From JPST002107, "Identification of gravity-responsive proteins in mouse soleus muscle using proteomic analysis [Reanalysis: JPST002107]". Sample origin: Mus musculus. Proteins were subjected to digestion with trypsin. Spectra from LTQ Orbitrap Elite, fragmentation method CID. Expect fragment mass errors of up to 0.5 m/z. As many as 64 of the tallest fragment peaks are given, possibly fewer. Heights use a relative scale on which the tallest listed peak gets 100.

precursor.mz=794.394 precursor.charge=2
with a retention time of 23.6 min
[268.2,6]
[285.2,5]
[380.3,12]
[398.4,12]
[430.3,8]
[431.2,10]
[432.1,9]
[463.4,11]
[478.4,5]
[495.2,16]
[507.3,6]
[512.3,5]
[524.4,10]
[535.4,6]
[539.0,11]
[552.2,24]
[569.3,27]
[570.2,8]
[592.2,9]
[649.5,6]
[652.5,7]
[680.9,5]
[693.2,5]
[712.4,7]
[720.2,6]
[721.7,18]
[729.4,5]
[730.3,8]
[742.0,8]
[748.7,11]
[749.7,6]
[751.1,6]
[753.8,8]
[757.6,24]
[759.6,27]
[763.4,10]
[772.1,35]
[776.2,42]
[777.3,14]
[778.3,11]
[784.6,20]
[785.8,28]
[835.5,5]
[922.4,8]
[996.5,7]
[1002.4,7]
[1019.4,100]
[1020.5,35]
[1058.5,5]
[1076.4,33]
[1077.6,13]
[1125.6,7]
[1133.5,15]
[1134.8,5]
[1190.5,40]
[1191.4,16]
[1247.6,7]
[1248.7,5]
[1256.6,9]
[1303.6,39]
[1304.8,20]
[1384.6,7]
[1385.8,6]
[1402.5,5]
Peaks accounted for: 463.4 = y4, 592.2 = y5 +E, 835.5 = y7 +NE, 922.4 = y8 +S, 1019.4 = y9 +P, 1133.5 = y10 +N, 1190.5 = y11 +G, 1303.6 = y12 +L, 652.5 = y12²⁺, 285.2 = b2 +[+57.0215]-KV, 398.4 = b3 +L, 569.3 = b5 +GN, 996.5 = b9, 1125.6 = b10 +E, 1256.6 = b11 +M, 1002.4 = y9-NH3, 1384.6 = y13-H2O, 268.2 = b2-NH3, 380.3 = b3-H2O, 552.2 = b5-NH3, 649.5 = b6-NH3, 570.2 = b5 iso1, 1020.5 = y9 iso1, 1191.4 = y11 iso1, 1304.8 = y12 iso1
Call: [+57.0215]-KVLGNPSNEEMNAK (confidence 40%); alternatively K[+57.0215]VLGNPSNEEMNAK (confidence 30%); alternatively anything else (confidence 30%)
Too few site-determining ions to place the modification firmly.
Measured neutral mass: 1586.773 Da